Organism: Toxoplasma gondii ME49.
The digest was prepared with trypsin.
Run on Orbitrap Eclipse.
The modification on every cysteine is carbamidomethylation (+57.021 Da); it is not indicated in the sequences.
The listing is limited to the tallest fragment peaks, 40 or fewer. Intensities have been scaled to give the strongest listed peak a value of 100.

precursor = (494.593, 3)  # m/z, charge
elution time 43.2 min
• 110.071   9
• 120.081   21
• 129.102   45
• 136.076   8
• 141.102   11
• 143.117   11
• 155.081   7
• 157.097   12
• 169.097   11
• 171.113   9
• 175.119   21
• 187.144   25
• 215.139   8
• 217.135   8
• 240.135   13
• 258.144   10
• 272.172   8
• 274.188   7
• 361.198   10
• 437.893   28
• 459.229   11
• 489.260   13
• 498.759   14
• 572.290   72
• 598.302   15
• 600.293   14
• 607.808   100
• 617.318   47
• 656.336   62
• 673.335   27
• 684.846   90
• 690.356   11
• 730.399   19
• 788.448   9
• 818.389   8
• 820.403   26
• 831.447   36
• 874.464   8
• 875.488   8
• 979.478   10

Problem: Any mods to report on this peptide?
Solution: None.

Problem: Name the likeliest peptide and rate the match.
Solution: {"LGPAFNQRPYYR": "almost certain"}

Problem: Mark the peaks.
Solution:
y9++	607.808
y11++	684.846
y8++	572.290
y10++	656.336
y10+++	437.893
F immonium	120.081
y1	175.119
y4	598.302
y7++	498.759
internal PA-CO	141.102
internal PA	169.097
a2	143.117
y7-NH3	979.478
b2	171.113
Y immonium	136.076
internal GP	155.081